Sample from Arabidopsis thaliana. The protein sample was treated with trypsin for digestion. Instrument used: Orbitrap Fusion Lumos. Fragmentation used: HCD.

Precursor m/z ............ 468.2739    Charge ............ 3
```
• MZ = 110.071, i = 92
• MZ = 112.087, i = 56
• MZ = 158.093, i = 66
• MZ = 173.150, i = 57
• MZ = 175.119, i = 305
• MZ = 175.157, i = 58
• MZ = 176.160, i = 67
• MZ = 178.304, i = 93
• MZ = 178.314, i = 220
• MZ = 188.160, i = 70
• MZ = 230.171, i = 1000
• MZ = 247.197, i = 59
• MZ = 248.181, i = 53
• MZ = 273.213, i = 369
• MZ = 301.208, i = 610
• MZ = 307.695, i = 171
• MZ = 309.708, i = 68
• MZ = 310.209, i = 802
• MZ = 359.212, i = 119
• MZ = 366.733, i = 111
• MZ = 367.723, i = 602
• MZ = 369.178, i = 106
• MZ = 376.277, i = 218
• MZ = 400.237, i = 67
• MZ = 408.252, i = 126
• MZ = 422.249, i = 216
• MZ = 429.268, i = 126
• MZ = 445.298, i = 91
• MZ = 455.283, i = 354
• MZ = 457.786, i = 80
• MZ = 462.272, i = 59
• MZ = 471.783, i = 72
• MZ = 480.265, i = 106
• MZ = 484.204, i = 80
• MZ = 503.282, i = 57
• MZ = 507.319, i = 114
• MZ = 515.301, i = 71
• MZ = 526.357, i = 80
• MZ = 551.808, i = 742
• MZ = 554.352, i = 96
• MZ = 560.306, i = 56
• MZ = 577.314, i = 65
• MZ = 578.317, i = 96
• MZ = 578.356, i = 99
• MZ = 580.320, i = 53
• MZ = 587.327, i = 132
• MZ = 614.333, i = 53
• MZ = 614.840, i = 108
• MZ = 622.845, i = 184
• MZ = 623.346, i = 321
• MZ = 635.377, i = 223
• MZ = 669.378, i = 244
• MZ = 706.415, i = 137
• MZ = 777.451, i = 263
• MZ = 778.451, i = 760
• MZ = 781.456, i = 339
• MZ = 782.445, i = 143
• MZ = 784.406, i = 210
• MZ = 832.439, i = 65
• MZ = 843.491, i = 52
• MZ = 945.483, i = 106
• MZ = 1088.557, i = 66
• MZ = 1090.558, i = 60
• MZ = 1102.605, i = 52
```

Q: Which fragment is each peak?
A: y1+ (175.119) | y3++ (310.209) | y4++ (367.723) | y7++ (503.282) | y8+ (1102.605) | y8++ (551.808) | b1+ (301.208) | b3+ (455.283) | b4+ (554.352) | b5+ (669.378) | b6+ (784.406) | y1-NH3+ (158.093) | y4-NH3++ (359.212) | y5-NH3+ (832.439) | a1+ (273.213) | a4+ (526.357) | precursor-H2O+++ (462.272) | internal-PGVD (369.178) | internal-SK(tmt) (445.298) | internal-PGVDD (484.204) | immonium R-NH3 (112.087) | whole tag (230.171)

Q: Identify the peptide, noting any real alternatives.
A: (tmt)-APGVDDSK(tmt)R, 0.99

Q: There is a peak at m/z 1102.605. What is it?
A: That's y8+ at m/z 1102.605, in other words the last 8 residues (PGVDDSKR), charge 1+.